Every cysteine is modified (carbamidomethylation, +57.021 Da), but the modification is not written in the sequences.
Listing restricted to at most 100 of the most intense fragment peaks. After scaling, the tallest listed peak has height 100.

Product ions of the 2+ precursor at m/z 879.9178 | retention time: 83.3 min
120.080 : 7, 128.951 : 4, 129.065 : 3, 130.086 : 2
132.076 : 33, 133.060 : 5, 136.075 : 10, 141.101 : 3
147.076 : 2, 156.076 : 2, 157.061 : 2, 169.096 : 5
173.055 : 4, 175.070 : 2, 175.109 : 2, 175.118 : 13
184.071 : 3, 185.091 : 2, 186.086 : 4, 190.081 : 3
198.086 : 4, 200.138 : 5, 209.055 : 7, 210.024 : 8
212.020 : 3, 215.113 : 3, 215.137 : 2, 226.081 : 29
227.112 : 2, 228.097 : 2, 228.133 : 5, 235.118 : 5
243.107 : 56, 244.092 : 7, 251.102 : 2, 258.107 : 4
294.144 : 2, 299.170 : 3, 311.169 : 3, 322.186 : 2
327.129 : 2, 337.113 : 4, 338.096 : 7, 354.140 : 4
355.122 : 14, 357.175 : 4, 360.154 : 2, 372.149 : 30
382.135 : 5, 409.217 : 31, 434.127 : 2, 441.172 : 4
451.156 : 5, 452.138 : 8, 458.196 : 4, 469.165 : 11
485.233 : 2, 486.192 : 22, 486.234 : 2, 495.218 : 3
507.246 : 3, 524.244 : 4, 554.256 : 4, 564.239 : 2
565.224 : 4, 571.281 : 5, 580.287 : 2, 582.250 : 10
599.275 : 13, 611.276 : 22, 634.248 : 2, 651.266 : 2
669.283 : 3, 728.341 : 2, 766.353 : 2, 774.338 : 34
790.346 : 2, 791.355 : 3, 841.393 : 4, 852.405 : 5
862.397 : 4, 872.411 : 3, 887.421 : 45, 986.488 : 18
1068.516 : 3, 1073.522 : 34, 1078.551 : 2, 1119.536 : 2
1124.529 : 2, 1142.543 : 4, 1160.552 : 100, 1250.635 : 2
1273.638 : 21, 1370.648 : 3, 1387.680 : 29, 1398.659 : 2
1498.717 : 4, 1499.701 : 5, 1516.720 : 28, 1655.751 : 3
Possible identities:
1. NQENISSVLYSDSFR 99%
Modifications: none
Elemental formula: C75H115N21O28
Theoretical neutral mass: 1757.8220 Da
Precursor error: -0.6 ppm
Backbone bonds with an ion: 13 of 14
Observed mass: 1757.821 Da
Order not fixed by the main ion series: N1-Q2
Explained peaks: 1160.552 (y10); 243.107 (b2); 887.421 (y7); 774.338 (y6); 1073.522 (y9); 409.217 (y3); 372.149 (b3); 1387.680 (y12); 226.081 (b2-17); 1516.720 (y13); 486.192 (b4); 611.276 (y5); 1273.638 (y11); 986.488 (y8); 355.122 (b3-17); 175.118 (y1); 599.275 (b5); 469.165 (b4-17); 136.075 (imm Y); 582.250 (b5-17); 244.092 (int EN); 120.080 (imm F); 228.133 (int NI); 1499.701 (y13-17); 571.281 (a5); 200.138 (int NI-28); 1142.543 (y10-18); 458.196 (a4); 354.140 (b3-18); 258.107 (int QE); 1498.717 (y13-18); 357.175 (int ENI); 524.244 (y4); 215.113 (a2); 872.411 (b8); 1370.648 (y12-17); 669.283 (b6-17); 157.061 (int SS-18); 322.186 (y2); 175.070 (int SS); 147.076 (int SS-28); 485.233 (y8-17(2+)); 251.102 (int YS)

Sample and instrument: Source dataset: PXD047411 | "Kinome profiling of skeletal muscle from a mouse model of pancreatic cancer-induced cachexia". The material is from Mus musculus. Experimental condition: strain: C57BL/6J; material: quadriceps muscle; extract: multiplexed kinase inhibitor bead enrichment. Digestion enzyme: trypsin. The measurements used Q Exactive HF as the mass spectrometer and HCD for fragmentation.